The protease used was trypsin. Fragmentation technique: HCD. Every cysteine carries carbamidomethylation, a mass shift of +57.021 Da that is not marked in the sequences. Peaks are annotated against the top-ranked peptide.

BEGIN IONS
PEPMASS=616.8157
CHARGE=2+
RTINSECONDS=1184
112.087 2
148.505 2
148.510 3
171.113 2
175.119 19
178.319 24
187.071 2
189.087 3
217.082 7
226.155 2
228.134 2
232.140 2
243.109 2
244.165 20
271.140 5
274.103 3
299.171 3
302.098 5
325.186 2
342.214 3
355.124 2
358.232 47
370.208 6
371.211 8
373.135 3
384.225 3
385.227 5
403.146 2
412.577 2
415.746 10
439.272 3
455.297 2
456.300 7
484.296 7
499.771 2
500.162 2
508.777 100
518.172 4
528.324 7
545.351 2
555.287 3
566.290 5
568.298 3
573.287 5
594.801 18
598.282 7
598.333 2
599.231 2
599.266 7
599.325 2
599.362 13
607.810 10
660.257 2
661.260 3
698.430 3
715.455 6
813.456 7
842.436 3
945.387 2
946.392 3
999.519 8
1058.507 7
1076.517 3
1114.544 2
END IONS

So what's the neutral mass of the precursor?
In daltons, 1231.617, from (m/z − 1.00728) × 2.

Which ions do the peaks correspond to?
175.119 is y1, 545.351 is y4, 715.455 is y6, 358.232 is y6++, 415.746 is y7++, 508.777 is y9++, 566.290 is y10++, 217.082 is b2, 274.103 is b3, 403.146 is b4, 518.172 is b5, 1058.507 is b10, 528.324 is y4-NH3, 599.362 is y5-NH3, 698.430 is y6-NH3, 813.456 is y7-NH3, 999.519 is y9-NH3, 499.771 is y9-H2O++, 1114.544 is y10-NH3, 500.162 is b5-H2O, 599.231 is b6-H2O, 189.087 is a2, 607.810 is p-H2O++, 171.113 is VA internal, 187.071 is GE internal, 302.098 is DGE internal, 112.087 is imm R-NH3

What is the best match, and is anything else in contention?
TDGEDVATLRR, firm, 99%